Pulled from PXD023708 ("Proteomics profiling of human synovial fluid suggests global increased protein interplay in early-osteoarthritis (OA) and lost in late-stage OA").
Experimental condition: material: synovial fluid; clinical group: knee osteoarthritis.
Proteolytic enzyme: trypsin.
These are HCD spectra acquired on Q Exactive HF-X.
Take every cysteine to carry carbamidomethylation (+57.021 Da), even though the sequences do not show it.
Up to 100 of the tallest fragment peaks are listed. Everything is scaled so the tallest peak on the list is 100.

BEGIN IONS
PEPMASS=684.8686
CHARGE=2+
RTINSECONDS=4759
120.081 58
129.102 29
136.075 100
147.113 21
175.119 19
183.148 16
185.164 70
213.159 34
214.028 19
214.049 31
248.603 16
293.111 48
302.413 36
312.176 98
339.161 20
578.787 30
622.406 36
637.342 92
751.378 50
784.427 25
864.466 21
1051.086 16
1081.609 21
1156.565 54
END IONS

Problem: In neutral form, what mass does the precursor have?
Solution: 1367.723 Da, the result of (m/z minus 1.00728) times 2.

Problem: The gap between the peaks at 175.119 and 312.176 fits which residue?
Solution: Here the gap is 137.057, a match for histidine (H) with its residue mass of 137.059.

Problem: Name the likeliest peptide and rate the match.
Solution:
1) LVYELNPLDHR 0.99

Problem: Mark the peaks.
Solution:
136.08,imm Y
175.12,y1+
185.16,a2+
213.16,b2+
293.11,YE internal
312.18,y2+
578.79,y9++
637.34,y5+
751.38,y6+
864.47,y7+
1156.57,y9+

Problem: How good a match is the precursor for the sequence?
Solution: The theoretical value, m/z 684.8672, yields a relative error of +2.1 ppm.

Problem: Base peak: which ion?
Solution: That peak, m/z 136.075, is imm Y: the immonium ion of tyrosine.

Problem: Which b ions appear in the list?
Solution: b2.